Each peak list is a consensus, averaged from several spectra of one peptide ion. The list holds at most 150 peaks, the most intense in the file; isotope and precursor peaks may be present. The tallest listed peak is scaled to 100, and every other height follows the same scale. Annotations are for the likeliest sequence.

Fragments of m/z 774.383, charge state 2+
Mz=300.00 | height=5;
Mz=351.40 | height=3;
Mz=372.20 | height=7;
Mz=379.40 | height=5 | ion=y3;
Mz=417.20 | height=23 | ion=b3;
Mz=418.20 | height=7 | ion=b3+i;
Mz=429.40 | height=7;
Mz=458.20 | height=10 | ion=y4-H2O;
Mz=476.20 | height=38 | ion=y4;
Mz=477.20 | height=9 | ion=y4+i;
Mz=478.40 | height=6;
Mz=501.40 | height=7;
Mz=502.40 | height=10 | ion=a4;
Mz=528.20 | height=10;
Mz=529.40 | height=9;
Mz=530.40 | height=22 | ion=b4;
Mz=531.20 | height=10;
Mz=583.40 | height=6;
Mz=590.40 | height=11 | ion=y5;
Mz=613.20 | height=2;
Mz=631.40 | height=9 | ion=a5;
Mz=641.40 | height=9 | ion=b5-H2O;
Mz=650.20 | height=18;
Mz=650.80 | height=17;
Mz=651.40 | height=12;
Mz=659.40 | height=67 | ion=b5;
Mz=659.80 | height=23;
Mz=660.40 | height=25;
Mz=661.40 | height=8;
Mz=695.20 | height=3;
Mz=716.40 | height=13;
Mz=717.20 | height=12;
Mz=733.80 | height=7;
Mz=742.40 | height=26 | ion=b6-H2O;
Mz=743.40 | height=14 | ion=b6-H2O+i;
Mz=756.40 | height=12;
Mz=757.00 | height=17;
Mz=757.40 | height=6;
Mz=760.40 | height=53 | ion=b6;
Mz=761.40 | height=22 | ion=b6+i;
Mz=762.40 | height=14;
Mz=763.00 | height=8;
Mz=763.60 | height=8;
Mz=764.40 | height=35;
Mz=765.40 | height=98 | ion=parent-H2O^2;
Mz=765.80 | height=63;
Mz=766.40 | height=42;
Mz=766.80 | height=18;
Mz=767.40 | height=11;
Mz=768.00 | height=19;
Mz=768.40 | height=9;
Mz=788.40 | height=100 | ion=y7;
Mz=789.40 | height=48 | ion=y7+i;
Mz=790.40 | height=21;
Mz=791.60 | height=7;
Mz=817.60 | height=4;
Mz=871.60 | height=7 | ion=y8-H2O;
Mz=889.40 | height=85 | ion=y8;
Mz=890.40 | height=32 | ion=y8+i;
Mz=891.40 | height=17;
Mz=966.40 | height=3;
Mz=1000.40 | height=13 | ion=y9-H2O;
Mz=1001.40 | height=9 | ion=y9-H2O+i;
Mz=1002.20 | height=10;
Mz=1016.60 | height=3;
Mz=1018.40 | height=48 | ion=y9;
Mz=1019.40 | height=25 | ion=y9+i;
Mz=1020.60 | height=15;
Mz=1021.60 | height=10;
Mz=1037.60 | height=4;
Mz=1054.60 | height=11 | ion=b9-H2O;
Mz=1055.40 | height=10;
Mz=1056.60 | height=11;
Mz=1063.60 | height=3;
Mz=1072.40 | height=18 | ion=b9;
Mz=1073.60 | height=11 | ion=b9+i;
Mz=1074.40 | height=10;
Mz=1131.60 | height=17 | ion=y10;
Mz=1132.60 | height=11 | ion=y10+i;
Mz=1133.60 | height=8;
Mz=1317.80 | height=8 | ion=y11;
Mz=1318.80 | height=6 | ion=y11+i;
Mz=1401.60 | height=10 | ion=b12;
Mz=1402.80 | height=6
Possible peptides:
1. MVWIETPTNPTMK (prob. 99%)
PTMs: none
Formula: C69H110N16O20S2
Theoretical neutral mass: 1546.7524 Da
Residues the ladder does not order: M1-V2, P7-T8, T11-M12

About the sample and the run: Sampled organism(s): Danio rerio. Frag. method: CID. Fragment m/z values are accurate only to about 0.5.